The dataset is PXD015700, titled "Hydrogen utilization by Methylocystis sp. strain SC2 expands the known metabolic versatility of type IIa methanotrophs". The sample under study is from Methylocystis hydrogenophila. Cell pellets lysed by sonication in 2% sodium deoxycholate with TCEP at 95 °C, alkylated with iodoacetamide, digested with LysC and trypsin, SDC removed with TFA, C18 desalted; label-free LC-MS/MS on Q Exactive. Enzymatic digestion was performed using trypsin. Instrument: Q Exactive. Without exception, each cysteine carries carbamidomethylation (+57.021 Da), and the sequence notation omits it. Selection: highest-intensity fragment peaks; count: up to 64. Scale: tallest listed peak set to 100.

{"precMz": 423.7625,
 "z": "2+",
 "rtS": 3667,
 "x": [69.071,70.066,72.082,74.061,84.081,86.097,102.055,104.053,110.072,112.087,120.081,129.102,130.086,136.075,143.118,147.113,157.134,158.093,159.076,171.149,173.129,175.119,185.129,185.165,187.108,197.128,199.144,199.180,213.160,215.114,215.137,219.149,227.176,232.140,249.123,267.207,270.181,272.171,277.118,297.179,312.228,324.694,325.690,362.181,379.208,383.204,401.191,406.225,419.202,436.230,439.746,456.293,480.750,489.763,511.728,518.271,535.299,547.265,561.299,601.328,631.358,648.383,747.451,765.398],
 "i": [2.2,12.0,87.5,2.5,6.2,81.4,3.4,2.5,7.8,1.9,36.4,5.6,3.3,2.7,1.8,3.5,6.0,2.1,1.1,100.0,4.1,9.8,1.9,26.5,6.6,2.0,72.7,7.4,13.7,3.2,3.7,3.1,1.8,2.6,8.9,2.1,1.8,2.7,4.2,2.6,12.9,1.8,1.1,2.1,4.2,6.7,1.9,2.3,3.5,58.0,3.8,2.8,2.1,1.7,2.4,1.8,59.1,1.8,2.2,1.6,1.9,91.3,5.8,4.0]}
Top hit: VVIVGFGR
Chance of being right: 99%
Alternative assignments: nothing close
Mods: none
Intensity explained: 82%
Protein match: Potassium transporter TrkA (LMG27198_07290, A0A9W6GRG5)
Position in protein: 404-411
Measured neutral mass: 845.510 Da
Order not fixed by the main ion series: none
Fragment assignments: 72.082: imm V, 86.097: imm L/I, 112.087: imm R-17, 120.081: imm F, 158.093: y1-17, 171.149: a2, 175.119: y1, 185.165: internal VI-28, 199.144: b2, 213.160: internal VI, 215.114: y2-17, 232.140: y2, 270.181: internal IVG, 312.228: b3, 324.694: y6(2+), 362.181: y3-17, 379.208: y3, 419.202: y4-17, 436.230: y4, 518.271: y5-17, 535.299: y5, 631.358: y6-17, 648.383: y6, 747.451: y7